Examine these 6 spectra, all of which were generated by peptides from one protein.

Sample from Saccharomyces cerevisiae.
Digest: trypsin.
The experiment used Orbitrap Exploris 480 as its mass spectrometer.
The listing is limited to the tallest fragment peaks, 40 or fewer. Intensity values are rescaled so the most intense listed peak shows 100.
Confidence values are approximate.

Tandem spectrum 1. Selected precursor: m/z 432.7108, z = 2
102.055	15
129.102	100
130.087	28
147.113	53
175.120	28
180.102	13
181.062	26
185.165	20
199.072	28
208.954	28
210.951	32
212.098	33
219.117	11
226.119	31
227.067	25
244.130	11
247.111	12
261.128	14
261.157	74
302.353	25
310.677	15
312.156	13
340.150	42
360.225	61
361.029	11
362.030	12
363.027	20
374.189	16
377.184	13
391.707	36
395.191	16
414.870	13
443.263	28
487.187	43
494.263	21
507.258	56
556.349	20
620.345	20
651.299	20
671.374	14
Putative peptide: EDLM(ox)VNK - very strong
Annotation: 102.06 a1; 129.10 y1-H2O; 130.09 y1-NH3; 147.11 y1; 219.12 internal M(ox)V-CO; 227.07 b2-H2O; 244.13 y2-NH3; 247.11 internal M(ox)V; 261.13 internal LM(ox); 261.16 y2; 310.68 y5++; 340.15 b3-H2O; 360.23 y3; 443.26 y4-CH4SO; 487.19 b4-H2O; 507.26 y4; 556.35 y5-CH4SO; 620.35 y5; 671.37 y6-CH4SO

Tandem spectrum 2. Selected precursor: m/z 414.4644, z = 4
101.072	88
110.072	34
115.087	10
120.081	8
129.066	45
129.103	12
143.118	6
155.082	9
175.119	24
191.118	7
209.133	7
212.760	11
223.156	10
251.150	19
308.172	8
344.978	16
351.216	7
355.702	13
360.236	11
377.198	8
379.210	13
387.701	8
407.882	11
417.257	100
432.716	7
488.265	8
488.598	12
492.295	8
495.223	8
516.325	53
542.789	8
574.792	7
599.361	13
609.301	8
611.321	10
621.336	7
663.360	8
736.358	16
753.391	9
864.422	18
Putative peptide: GAAGIHLEDQM(ox)VGGKR - very strong
Annotation: 101.07 a2; 110.07 immonium H; 129.07 b2; 175.12 y1; 209.13 y4++; 223.16 internal IH-CO; 251.15 internal IH; 308.17 internal GIH; 360.24 y3; 379.21 internal AGIH; 387.70 y7-NH3++; 417.26 y4; 432.72 b9++; 495.22 internal HLED; 516.33 y5; 542.79 y10-CH4SO++; 574.79 y10++; 599.36 y6-CH4SO; 663.36 y6; 864.42 b9

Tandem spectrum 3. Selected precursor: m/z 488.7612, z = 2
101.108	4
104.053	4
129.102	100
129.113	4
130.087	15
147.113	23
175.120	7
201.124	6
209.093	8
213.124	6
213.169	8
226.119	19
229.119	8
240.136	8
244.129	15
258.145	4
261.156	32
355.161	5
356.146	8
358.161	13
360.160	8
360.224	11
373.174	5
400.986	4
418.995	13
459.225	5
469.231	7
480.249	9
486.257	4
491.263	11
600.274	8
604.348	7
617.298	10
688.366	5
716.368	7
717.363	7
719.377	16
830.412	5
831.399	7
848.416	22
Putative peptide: KEDLMVNK - very strong
Annotation: 101.11 a1; 104.05 immonium M; 129.10 y1-H2O; 130.09 y1-NH3; 147.11 y1; 201.12 internal DL-CO; 229.12 internal DL; 240.14 b2-H2O; 244.13 y2-NH3; 258.15 b2; 261.16 y2; 355.16 b3-H2O; 356.15 b3-NH3; 358.16 internal EDL; 360.16 internal DLM; 360.22 y3; 373.17 b3; 459.23 internal DLMV; 469.23 b4-NH3; 480.25 prec-NH3++; 486.26 b4; 491.26 y4; 600.27 b5-NH3; 604.35 y5; 617.30 b5; 688.37 a6; 716.37 b6; 719.38 y6; 830.41 b7; 831.40 y7-NH3; 848.42 y7

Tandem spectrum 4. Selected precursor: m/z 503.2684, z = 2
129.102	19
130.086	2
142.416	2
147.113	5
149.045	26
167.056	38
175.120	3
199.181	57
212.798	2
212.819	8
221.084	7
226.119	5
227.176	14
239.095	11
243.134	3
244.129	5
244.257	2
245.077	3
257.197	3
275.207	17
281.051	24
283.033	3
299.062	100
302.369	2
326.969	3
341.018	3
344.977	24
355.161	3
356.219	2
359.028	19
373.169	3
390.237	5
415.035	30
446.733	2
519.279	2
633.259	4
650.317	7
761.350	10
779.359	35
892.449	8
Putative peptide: LIEMEDKK - very strong
Annotation: 129.10 y1-H2O; 130.09 y1-NH3; 147.11 y1; 199.18 a2; 227.18 b2; 257.20 y2-H2O; 275.21 y2; 356.22 b3; 390.24 y3; 446.73 y7++; 519.28 y4; 650.32 y5; 761.35 y6-H2O; 779.36 y6; 892.45 y7

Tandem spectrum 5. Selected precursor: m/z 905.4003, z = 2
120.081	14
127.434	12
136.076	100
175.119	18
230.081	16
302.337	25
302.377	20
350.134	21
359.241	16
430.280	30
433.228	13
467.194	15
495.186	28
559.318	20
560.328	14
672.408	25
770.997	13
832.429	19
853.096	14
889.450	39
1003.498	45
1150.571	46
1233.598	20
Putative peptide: EGYYM(ox)FNGC(cam)IEAAIR - very strong
Annotation: 120.08 immonium F; 136.08 immonium Y; 175.12 y1; 350.13 b3; 359.24 y3; 430.28 y4; 495.19 b4-H2O; 559.32 y5; 672.41 y6; 832.43 y7; 889.45 y8; 1003.50 y9; 1150.57 y10; 1233.60 y11-CH4SO

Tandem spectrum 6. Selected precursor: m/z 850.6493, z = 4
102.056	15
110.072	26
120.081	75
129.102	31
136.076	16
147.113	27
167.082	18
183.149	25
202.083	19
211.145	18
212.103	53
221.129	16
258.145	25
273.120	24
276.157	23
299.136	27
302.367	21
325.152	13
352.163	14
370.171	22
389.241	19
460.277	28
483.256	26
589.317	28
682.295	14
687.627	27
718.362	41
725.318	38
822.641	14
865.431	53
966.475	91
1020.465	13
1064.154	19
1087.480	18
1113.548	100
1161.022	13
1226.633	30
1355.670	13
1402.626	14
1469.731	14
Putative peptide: IPNSAIADM(ox)EKEWYHENELFTFEEALEK - very strong
Annotation: 102.06 immonium E; 110.07 immonium H; 120.08 immonium F; 129.10 y1-H2O; 136.08 immonium Y; 147.11 y1; 183.15 a2; 202.08 internal NS; 211.15 b2; 212.10 internal PN; 258.15 y2-H2O; 273.12 internal NSA; 276.16 y2; 299.14 internal PNS; 370.17 internal PNSA; 389.24 y3; 460.28 y4; 483.26 b5; 589.32 y5; 718.36 y6; 725.32 b18+++; 865.43 y7; 966.48 y8; 1087.48 b18++; 1113.55 y9; 1226.63 y10; 1355.67 y11; 1402.63 y22++; 1469.73 y12

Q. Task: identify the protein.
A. Mitochondrial 2-methylisocitrate lyase ICL2 (ICL2, Q12031).

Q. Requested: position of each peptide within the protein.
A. GAAGIHLEDQMVGGKR (222-237), LIEMEDKK (311-318), IPNSAIADMEKEWYHENELFTFEEALEK (319-346), KEDLMVNK (360-367), EDLMVNK (361-367), EGYYMFNGCIEAAIR (402-416).

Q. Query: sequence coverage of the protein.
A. 75/575 residues (13%).